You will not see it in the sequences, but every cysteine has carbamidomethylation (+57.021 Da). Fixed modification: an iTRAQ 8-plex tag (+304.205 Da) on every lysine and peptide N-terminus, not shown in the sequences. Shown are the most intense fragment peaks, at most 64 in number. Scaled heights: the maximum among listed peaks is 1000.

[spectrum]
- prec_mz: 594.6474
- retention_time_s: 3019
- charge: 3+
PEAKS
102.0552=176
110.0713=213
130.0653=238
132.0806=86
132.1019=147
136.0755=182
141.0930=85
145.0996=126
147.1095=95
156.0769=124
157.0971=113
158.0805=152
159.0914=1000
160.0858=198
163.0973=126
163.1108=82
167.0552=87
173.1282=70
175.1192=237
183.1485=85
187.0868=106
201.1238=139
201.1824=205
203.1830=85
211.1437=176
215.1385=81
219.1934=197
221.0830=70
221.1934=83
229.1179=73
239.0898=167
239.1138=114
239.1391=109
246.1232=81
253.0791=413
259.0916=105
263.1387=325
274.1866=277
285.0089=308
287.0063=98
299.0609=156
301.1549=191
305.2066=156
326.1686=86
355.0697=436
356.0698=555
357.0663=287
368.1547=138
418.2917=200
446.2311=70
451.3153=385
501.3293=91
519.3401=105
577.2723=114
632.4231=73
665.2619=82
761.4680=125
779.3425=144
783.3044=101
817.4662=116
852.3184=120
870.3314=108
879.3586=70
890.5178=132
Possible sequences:
1) LTLEEISDMGDVR (good, 90%)
Error: +1.1 ppm | Bond coverage: 10 of 12 | Precursor neutral mass: 1780.920 Da | Order not fixed by the main ion series: S7-D8, G10-D11
Fragment matches: y2 274.1866 | y1 175.1192 | b1 418.2917 | imm(E) 102.0552 | y7 779.3425 | b5 890.5178 | b4 761.4680 | y5 577.2723 | b2 519.3401 | b2-H2O 501.3293 | b3 632.4231 | y4 446.2311

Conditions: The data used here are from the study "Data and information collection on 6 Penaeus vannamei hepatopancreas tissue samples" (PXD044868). The sample comes from Penaeus vannamei. Sample details: material: hepatopancreas; treatment: white spot syndrome virus infection; time: 12 h post infection. enzyme=trypsin. For these measurements the instrument was Q Exactive HF.